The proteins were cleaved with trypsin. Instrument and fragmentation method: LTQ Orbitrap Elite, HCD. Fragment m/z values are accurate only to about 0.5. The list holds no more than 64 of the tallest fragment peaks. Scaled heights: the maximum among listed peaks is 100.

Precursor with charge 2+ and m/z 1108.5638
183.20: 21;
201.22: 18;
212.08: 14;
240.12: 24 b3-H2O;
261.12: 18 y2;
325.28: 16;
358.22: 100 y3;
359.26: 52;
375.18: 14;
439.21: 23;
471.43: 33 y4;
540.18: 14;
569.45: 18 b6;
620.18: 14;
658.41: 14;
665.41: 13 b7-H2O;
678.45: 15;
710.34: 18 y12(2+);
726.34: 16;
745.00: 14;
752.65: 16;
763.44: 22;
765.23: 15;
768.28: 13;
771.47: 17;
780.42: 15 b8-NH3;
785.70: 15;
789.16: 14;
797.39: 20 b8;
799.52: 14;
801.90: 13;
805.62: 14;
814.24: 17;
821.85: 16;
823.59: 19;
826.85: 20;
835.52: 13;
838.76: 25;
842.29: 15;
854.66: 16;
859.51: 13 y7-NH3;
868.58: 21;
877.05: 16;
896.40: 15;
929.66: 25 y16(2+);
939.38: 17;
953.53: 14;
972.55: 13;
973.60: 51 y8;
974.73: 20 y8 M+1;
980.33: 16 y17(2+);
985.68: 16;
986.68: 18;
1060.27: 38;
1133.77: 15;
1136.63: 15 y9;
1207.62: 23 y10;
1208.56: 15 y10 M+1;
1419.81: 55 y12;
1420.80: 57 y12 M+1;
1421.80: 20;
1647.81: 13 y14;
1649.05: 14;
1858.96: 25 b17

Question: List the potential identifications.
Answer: GTVTPINNPDAYPEYLLPNK [high, 99%]

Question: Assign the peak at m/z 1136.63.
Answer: The signal at m/z 1136.63 is annotated y9: the last 9 residues (YPEYLLPNK), charge 1+.

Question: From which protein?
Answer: Fibronectin, type III (Ccel_0276, B8I583, Ruminiclostridium cellulolyticum), residues 552 to 571.

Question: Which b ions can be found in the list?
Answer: b6, b8 and b17.